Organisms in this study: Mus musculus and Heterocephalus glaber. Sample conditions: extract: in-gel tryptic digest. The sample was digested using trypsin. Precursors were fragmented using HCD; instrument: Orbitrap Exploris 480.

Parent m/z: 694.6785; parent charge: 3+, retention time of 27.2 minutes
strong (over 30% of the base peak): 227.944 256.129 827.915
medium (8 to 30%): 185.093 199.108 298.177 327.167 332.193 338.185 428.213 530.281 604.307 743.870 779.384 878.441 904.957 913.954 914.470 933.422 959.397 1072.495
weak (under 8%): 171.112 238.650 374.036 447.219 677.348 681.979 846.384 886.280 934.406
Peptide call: (+42.01)-AAAATPAPGGTDARVEQETAR (0.90)
Mods: acetylation on the N-terminus
Chemical formula: C85H140N28O33
Matched intensity: 59%
Bonds covered: 8 of 20
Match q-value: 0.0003
Protein: Phosphoglucomutase-2 isoform X1 (Pgm2, A0AAX6QND6)
Organism: Heterocephalus glaber
Measured neutral mass: 2081.014 Da
Assigned peaks: int TP-28 at 171.112 | b(2) at 185.093 | int TP at 199.108 | b(3) at 256.129 | b(4) at 327.167 | b(5) at 428.213 | y(9)^2+ at 530.281 | y(5) at 604.307 | y(14)^2+ at 743.870 | y(15)^2+ at 779.384 | y(16)^2+ at 827.915 | y(17)^2+ at 878.441 | y(18)-18^2+ at 904.957 | y(18)^2+ at 913.954